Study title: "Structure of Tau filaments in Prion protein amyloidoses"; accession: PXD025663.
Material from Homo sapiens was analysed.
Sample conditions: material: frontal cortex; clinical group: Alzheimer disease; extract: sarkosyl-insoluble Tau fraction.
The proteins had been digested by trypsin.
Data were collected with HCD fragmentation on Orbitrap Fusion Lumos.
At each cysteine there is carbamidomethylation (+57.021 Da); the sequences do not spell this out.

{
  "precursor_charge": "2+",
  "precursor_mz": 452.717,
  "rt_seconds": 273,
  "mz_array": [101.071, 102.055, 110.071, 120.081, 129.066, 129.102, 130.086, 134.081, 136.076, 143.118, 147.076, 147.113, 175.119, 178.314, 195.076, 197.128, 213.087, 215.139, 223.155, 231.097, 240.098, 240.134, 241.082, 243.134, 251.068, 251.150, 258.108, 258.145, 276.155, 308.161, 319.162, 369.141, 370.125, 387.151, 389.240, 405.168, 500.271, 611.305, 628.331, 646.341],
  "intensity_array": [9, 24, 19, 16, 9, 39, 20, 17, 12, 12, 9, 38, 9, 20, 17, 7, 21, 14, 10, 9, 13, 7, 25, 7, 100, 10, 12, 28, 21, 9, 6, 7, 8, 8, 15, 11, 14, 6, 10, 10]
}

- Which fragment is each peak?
  - immonium Q, 101.071
- a1, 102.055
- y1-H2O, 129.102
- y1-NH3, 130.086
- y1, 147.113
- a2, 231.097
- b2-H2O, 241.082
- y2-H2O, 258.145
- y2, 276.155
- int(EEQ-H2O), 369.141
- b3-H2O, 370.125
- int(EEQ), 387.151
- y3, 389.240
- y4-NH3, 500.271
- y5-H2O, 628.331
- y5, 646.341

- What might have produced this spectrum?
    EEEQIEK (probable)